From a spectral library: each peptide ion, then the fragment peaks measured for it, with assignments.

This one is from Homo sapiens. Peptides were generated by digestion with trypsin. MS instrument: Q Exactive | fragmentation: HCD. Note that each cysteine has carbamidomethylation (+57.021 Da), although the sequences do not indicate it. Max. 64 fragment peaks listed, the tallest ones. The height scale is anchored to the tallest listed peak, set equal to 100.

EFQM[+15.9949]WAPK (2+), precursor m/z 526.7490
101.071 23 Q immonium
102.056 8 a1
110.072 13
115.087 9
120.081 44 F immonium
129.103 31 y1-H2O
130.065 4
130.086 10 y1-NH3
136.076 100
143.081 7
145.061 7
147.113 21 y1
157.134 3
158.092 3
159.092 11 W immonium
159.113 23
175.119 27
181.097 3
183.150 4
185.092 3
185.129 7
186.090 7
187.108 7
193.097 4
197.128 3
201.123 3
204.134 4
221.092 4
226.118 4
226.155 7 y2-H2O
229.014 4
231.112 26
244.166 50 y2
249.122 17 a2
257.009 4
259.108 4 b2-H2O
274.187 8
276.134 4
288.203 8
315.202 12 y3
334.120 4
361.024 3
379.195 3
387.165 15 b3-H2O
389.213 3
405.158 4 int M[+15.9949]WA
416.288 7
446.783 3
477.224 3
495.268 4
501.280 3 y4
530.329 4
534.202 7 b4-H2O
612.380 9
617.872 8
631.373 7
648.317 9 y5
688.401 16
696.906 12
697.410 14
745.419 35
776.369 3 y6
782.509 4
797.440 7
Assignment confidence: near certain

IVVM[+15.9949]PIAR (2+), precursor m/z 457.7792
112.087 1 R-NH3 immonium
129.102 2
155.118 4
157.109 1 y1-H2O
158.093 2 y1-NH3
166.086 44
171.149 7 int VV-CO
175.119 15 y1
181.097 1
183.113 3
183.149 7 int PI-CO
185.165 100 a2
186.123 1
187.144 1
199.144 5 int VV
199.180 1
211.144 4 int PI
213.160 53 b2
227.138 1
228.650 4 y4 2+
229.129 3 y2-NH3
230.084 8
233.643 1
246.156 4 y2
247.111 15 int VM[+15.9949]
247.640 1
267.207 2
270.169 5 y5-CH4SO 2+
275.106 1
282.181 4 int PIA
299.208 1
302.168 8 y5 2+
312.228 8 b3
319.703 5 y6-CH4SO 2+
346.179 3 int VVM[+15.9949]
351.702 5 y6 2+
359.239 2 y3
360.196 1
369.236 2
395.266 1 b4-CH4SO
396.260 2
425.779 6 parent-CH4SO 2+
438.282 2 y4-H2O
439.266 8 y4-NH3
454.276 3
512.307 4
522.303 2
539.330 22 y5-CH4SO
603.328 25 y5
611.378 1
638.398 75 y6-CH4SO
702.396 43 y6
737.467 14 y7-CH4SO
801.465 8 y7
803.438 1
816.463 1
Assignment confidence: near certain

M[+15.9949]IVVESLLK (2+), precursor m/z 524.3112
101.072 3
102.056 3 E immonium
120.081 41
124.113 9
129.102 20 y1-H2O
130.032 3
130.086 13 y1-NH3
141.102 12
143.118 14
147.113 20 y1
158.093 4
169.134 45
171.149 4
175.119 20
194.057 4
199.144 6
199.181 8
201.124 8
212.067 3
227.175 3
229.119 3
233.132 100 a2
233.166 48
251.078 8
260.197 16 y2
261.128 19 b2
261.160 43
268.165 3
268.202 3
296.198 8 b3-CH4SO
298.140 4 int VES-H2O
301.061 4
305.126 7
316.150 4 int VES
319.173 17
322.214 4
330.165 6 int ESL
345.224 14
359.029 21
360.097 19
360.195 13 b3
373.282 3 y3
374.244 8
397.207 4
411.224 6
429.090 7
434.202 11
455.782 4
460.313 20 y4
474.267 11
492.312 13 parent-CH4SO 2+
510.295 4
545.234 3
562.258 23
587.352 27
589.356 15 y5
675.341 32 b6
688.424 29 y6
743.437 7
787.494 42 y7
788.412 35
789.432 3
910.558 13
935.489 7
Assignment confidence: near certain

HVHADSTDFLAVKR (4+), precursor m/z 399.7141
102.055 7
110.072 55 H immonium
120.081 100 F immonium
129.102 47
130.066 5
130.087 5
147.113 7
157.133 9
173.603 9
174.992 8
175.119 56 y1
187.600 8 b3 2+
199.072 8
244.167 5
280.632 9 b5 2+
286.189 7 y2-NH3
296.150 7
303.213 10 y2
324.146 6 b6 2+
356.183 10 b3-H2O
356.662 6
402.282 8 y3
432.187 22 b8 2+
472.625 34
473.320 40 y4
496.301 9
581.856 7
863.357 16 b8
Assignment confidence: near certain

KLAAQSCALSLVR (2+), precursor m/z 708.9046
101.072 7 Q immonium
101.108 13 a1
110.071 2
115.087 3 int AA-CO
129.102 100
143.081 4 int AA
147.113 2
155.118 18
157.134 4 int LA-CO
158.092 2 y1-NH3
175.119 25 y1
185.129 5 int LA
186.087 4
195.113 3
197.165 14
200.103 4 int AQ
201.123 2 int LS
212.140 2
214.191 5 a2
224.175 10 b2-H2O
225.159 6 b2-NH3
242.186 11 b2
256.166 2 int LAA
257.160 3 y2-NH3
266.150 2
271.140 5 int AAQ
274.186 5 y2
278.188 3
285.229 5 a3
295.213 8 b3-H2O
296.193 4 b3-NH3
300.131 3
313.223 11 b3
319.107 2 int SCA
353.219 2
356.266 5 a4
367.234 2 b4-NH3
384.262 9 b4
387.271 4 y3
401.289 3
424.255 3
430.142 2
474.304 11 y4
495.297 3 b5-NH3
508.272 2 y9-H2O 2+
512.319 4 b5
587.387 6 y5
658.425 8 y6
699.896 5 parent-H2O 2+
700.394 10 parent-NH3 2+
790.402 2
818.455 17 y7
903.476 2
905.486 43 y8
943.501 2 b9
1015.531 3 y9-H2O
1016.535 7
1033.545 31 y9
1087.552 2 y10-NH3
1104.582 36 y10
1158.591 3 y11-NH3
1175.620 68 y11
1288.706 26 y12
1298.678 2
Assignment confidence: near certain